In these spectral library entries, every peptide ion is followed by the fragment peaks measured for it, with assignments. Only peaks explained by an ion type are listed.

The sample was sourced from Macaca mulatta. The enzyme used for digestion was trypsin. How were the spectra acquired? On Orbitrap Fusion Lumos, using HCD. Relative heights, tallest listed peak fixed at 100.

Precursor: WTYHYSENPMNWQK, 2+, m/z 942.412
159.092 [78] (imm W),
257.161 [34] (y2-H2O),
258.145 [59] (y2-NH3),
260.139 [11] (a2),
270.123 [26] (b2-H2O),
273.135 [43] (int. YH-CO),
275.172 [38] (y2),
288.135 [27] (b2),
301.130 [77] (int. YH),
315.147 [18] (int. WQ),
343.143 [31] (int. NPM),
402.178 [17] (int. TYH),
433.184 [10] (b3-H2O),
461.252 [61] (y3),
464.194 [19] (int. YHY),
558.269 [16] (y4-NH3),
560.261 [46] (a4),
575.299 [31] (y4),
588.256 [45] (b4),
589.749 [19] (b9++),
657.285 [18] (int. PMNWQ),
717.315 [31] (y11++),
717.821 [34] (y11++ M+1),
723.328 [27] (a5),
733.305 [16] (b5-H2O),
751.320 [35] (b5),
786.364 [21] (y6-NH3),
803.388 [98] (y6),
917.424 [36] (y7),
933.899 [19] (parent-NH3++),
1064.414 [25] (b8-NH3),
1081.439 [77] (b8),
1116.481 [13] (y9-NH3),
1133.501 [83] (y9),
1296.568 [100] (y10),
1309.542 [23] (b10),
1423.573 [43] (b11),
1433.626 [31] (y11)
Assignment confidence: 0.99